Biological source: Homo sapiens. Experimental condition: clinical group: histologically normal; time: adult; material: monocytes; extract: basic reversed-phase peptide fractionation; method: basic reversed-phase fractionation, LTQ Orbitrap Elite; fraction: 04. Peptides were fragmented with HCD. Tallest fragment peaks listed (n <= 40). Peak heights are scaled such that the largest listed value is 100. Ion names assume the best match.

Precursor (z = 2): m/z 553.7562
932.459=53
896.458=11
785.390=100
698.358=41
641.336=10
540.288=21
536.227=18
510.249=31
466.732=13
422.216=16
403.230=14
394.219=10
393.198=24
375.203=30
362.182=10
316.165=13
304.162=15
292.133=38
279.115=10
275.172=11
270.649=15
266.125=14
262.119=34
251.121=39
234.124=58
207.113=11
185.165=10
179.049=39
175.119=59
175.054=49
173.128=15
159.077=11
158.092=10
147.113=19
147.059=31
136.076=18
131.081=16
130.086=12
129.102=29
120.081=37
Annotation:
- 175.119: y(1) +R
- 304.162: y(2) +E
- 403.230: y(3) +V
- 540.288: y(4) +H
- 270.649: y(4) 2+
- 641.336: y(5) +T
- 698.358: y(6) +G
- 785.390: y(7) +S
- 393.198: y(7) 2+
- 932.459: y(8) +F
- 466.732: y(8) 2+
- 175.054: b(1) +[Carbamyl]-M
- 158.092: y(1)-NH3
- 147.059: a(1)
- 131.081: internal GT-CO
- 159.077: internal GT
- 120.081: Imm-F
Candidate: [Carbamyl]-MFSGTHVER, probability 99%
Modifications: carbamylation on the N-terminus
Intensity explained: 51%
Protein: Thimet oligopeptidase (THOP1, P52888)
Order not shown by the fragments: none